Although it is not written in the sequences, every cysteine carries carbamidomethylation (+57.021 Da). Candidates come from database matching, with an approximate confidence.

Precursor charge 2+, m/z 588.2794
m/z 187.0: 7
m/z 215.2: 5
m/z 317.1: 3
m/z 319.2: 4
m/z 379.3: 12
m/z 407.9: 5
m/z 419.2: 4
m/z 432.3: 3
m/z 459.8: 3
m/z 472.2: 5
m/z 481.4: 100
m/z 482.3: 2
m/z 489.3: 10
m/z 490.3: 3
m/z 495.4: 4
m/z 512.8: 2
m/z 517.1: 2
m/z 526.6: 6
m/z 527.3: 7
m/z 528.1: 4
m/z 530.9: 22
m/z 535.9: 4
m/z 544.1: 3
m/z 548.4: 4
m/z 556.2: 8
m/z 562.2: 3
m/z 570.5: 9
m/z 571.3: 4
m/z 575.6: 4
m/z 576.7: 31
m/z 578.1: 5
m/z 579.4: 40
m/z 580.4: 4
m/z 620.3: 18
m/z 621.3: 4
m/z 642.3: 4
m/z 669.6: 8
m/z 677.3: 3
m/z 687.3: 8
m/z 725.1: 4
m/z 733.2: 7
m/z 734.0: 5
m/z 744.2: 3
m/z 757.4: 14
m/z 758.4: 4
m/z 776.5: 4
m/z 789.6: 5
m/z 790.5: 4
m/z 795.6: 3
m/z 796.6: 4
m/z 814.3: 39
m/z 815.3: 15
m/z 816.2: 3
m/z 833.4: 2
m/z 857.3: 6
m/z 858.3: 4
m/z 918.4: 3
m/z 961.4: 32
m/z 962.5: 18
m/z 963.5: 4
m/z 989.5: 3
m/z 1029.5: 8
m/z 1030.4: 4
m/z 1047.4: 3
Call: DVFGHMGLGDK 0.99
Modified residues: none | Molecular formula: C51H78N14O16S | Mass error: +0.1 ppm | Share of listed intensity explained: 67% | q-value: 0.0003 | Order not fixed by the main ion series: G9-D10
Annotation: 319.2 -> y3 +GDK | 432.3 -> y4 +L | 489.3 -> y5 +G | 620.3 -> y6 +M | 757.4 -> y7 +H | 379.3 -> y7++ | 814.3 -> y8 +G | 961.4 -> y9 +F | 481.4 -> y9++ | 530.9 -> y10++ +V | 215.2 -> b2 +DV | 419.2 -> b4 +FG | 556.2 -> b5 +H | 687.3 -> b6 +M | 857.3 -> b8 +GL | 1029.5 -> b10 +GD | 579.4 -> parent-H2O++ | 490.3 -> y5 13C | 621.3 -> y6 13C | 758.4 -> y7 13C | 815.3 -> y8 13C | 858.3 -> b8 13C | 962.5 -> y9 13C | 1030.4 -> b10 13C

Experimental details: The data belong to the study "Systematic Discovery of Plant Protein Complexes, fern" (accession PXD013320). The material is from Ceratopteris richardii. Experimental condition: run type: fraction series; material: frond extract; extract: native extract, size exclusion chromatography. The peptides come from proteins digested with trypsin. The instrument used was Orbitrap Fusion. Fragment m/z values are accurate only to about 0.5.